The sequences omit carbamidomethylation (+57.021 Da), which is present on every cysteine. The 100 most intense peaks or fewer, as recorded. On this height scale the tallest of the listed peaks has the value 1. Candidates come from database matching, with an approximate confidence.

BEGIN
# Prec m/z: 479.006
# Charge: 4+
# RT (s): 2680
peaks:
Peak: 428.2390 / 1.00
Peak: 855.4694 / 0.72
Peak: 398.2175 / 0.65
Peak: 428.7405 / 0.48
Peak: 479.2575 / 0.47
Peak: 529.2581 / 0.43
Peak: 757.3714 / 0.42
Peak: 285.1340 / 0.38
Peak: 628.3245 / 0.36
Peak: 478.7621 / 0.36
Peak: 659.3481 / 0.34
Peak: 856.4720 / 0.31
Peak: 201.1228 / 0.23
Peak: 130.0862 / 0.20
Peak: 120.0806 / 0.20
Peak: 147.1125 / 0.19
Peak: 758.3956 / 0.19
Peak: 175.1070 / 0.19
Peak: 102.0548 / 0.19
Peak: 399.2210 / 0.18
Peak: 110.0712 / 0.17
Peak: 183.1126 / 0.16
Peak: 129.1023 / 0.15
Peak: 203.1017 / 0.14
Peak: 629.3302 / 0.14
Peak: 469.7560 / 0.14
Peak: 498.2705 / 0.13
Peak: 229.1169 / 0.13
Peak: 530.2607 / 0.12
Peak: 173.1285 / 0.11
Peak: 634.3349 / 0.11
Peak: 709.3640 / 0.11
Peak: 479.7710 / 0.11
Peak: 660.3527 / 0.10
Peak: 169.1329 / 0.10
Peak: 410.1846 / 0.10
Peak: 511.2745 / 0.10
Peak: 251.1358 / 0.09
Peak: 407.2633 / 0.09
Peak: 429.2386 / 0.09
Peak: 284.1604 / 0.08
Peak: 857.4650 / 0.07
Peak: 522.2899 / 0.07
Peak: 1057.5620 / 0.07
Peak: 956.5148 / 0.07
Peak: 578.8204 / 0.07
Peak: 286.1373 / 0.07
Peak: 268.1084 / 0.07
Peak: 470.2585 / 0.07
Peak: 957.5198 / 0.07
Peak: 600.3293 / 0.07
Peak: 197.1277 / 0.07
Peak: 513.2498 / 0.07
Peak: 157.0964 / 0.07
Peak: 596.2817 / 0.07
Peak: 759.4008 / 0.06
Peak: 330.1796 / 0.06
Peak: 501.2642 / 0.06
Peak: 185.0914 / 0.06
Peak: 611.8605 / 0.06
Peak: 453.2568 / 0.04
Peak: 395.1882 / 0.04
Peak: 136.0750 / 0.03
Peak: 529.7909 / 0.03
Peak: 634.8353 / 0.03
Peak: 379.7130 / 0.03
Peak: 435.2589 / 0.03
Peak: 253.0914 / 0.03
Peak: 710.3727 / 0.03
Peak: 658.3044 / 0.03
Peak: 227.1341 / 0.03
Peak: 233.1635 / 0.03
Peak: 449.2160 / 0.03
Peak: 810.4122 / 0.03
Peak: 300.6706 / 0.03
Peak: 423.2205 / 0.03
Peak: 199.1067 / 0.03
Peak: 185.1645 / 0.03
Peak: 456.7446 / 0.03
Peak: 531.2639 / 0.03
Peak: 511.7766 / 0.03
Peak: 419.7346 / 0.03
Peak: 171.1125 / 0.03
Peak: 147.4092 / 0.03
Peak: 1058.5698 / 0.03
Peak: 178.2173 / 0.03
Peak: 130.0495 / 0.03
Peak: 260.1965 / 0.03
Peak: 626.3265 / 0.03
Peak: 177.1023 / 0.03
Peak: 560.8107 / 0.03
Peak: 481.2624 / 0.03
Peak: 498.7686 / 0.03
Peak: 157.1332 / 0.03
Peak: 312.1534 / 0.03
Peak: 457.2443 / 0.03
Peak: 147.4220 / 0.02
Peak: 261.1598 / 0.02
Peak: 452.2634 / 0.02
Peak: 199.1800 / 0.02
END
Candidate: FHLMVEVTTPVHDFLK [high]
Modified residues: none; Calculated monoisotopic mass: 1911.9917 Da; Matched intensity: 79%; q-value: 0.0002; Observed mass: 1911.995 Da
Ions assigned:
428.2390 y7 2+
855.4694 y7
398.2175 b3
428.7405 y7 2+ 13C
529.2581 b4
757.3714 b6
285.1340 b2
628.3245 b5
659.3481 y5
856.4720 y7 13C
201.1228 internal VT
130.0862 y1-NH3
120.0806 imm F
147.1125 y1
175.1070 internal TT-CO
102.0548 imm E
399.2210 internal VTTP
110.0712 imm H
183.1126 internal VT-H2O
129.1023 y1-H2O
203.1017 internal TT
629.3302 b5 13C
469.7560 y8-H2O 2+
229.1169 internal VE
530.2607 b4 13C
173.1285 internal VT-CO
634.3349 y11-H2O 2+
709.3640 internal PVHDFL
660.3527 y5 13C
169.1329 internal PV-CO
407.2633 y3
429.2386 internal VEVT
857.4650 y7 13C2
522.2899 y4
1057.5620 y9
956.5148 y8
578.8204 y10 2+
286.1373 b2 13C
470.2585 y8-H2O 2+ 13C
957.5198 y8 13C
600.3293 a5
197.1277 internal PV
513.2498 internal HDFL
596.2817 internal PVHDF
330.1796 y5 2+
501.2642 a4
185.0914 internal TT-H2O
634.8353 y11-H2O 2+ 13C
379.7130 y6 2+
253.0914 internal HD
710.3727 internal PVHDFL 13C
233.1635 internal FL-CO
449.2160 internal PVHD
199.1067 internal TP
531.2639 b4 13C2
171.1125 internal TP-CO
1058.5698 y9 13C
260.1965 y2
481.2624 internal HLMV
261.1598 internal FL

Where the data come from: Experimental condition: run type: standard; material: synthetic tryptic peptide pool. Fragmentation by HCD; spectra measured on Orbitrap Fusion ETD. Source: synthetic peptides.